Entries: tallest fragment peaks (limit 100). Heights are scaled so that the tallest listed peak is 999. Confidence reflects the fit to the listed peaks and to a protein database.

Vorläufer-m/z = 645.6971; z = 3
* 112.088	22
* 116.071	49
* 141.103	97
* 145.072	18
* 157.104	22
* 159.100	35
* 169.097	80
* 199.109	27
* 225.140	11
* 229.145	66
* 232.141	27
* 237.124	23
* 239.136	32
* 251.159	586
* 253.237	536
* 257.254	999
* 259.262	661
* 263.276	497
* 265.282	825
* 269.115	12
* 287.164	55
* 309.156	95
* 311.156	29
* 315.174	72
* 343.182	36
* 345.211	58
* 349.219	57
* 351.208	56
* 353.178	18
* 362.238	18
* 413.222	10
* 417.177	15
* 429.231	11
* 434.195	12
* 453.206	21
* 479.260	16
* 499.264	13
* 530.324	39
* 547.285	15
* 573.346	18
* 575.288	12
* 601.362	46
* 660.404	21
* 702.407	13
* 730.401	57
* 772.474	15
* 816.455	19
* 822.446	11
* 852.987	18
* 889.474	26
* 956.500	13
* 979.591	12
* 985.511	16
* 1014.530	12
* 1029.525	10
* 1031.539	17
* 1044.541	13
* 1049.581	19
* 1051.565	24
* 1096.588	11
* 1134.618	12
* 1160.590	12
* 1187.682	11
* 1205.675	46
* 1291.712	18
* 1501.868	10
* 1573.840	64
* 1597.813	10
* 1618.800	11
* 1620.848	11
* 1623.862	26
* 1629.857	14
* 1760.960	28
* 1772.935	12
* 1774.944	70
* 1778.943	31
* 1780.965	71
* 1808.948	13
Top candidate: [+304.2071]-GPAAEPEK[+304.2071]LSDGR (prob. 0.90)
Molecular formula: C71[13C]14H141N19[15N]4O27; Monoisotopic mass: 1934.0718 Da; Precursor error: -1.2 ppm; Intensity explained: 7%; Bond coverage: 9 of 12; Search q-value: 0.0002; Residues whose order the peaks leave open: P2-A3, P6-E7, S10-D11
Identified fragments:
m/z 232.14: y(2)
m/z 434.20: y(4)
m/z 547.29: y(5)
m/z 979.59: y(6)
m/z 1205.68: y(8)
m/z 1573.84: y(12)
m/z 362.24: b(1)
m/z 530.32: b(3)
m/z 601.36: b(4)
m/z 730.40: b(5)
m/z 956.50: b(7)
m/z 1501.87: b(9)
m/z 1760.96: b(12)
m/z 417.18: y(4)-NH3
m/z 1187.68: y(8)-H2O
m/z 702.41: a(5)
m/z 112.09: imm R-NH3

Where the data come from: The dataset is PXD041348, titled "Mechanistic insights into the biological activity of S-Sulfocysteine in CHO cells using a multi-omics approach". The sample originates from Cricetulus griseus. Sample details: run type: fraction series; strain: CHO-K1 GS; material: cells; extract: tryptic peptides, high pH reversed-phase fraction; fraction: fraction 2. Digestion was done with trypsin. Spectra from timsTOF Pro.